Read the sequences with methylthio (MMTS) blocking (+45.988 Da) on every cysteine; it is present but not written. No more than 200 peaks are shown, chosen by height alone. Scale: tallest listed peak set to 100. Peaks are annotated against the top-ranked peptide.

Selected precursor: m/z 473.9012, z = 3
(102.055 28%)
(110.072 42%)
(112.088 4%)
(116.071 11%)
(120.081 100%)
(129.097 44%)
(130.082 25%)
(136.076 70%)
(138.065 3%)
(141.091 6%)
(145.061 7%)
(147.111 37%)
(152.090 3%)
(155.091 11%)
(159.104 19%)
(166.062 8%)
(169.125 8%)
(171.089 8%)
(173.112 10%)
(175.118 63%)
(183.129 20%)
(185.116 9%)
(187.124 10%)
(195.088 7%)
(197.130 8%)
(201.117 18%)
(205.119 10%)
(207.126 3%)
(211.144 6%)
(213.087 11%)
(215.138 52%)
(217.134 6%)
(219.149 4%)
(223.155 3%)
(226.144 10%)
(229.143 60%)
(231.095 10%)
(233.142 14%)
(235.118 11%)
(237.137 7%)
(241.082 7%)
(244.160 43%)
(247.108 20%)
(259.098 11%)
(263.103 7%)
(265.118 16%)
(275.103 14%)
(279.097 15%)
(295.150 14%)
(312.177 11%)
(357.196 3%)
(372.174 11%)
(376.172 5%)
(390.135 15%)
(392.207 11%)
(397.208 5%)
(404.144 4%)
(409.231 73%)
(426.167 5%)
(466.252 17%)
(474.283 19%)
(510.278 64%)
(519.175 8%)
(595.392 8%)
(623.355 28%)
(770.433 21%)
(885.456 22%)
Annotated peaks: 175.118 y1, 312.177 y2, 409.231 y3, 205.119 y3 2+, 510.278 y4, 623.355 y5, 770.433 y6, 885.456 y7, 372.174 b3, 295.150 y2-NH3, 392.207 y3-NH3, 215.138 a2, 207.126 internal PH-CO, 235.118 internal PH, 263.103 internal DF, 279.097 internal YD, 426.167 internal YDF, 102.055 Imm-E, 110.072 Imm-H, 112.088 Imm-R-NH3, 120.081 Imm-F, 136.076 Imm-Y
First choice: LEEYDFITPHR (prob. 0.99)
PTMs: none
Chemical formula: C65H94N16O20
Explained intensity: 53%

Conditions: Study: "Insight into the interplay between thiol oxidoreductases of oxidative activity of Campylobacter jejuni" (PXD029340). Biological source: Campylobacter jejuni subsp. jejuni 81116. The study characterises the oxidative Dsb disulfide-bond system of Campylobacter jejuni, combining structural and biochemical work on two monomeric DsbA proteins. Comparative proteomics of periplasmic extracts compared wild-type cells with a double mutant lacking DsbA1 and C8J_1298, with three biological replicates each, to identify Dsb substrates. Peptides were produced with trypsin as the protease. Mass spectrometer: Q Exactive.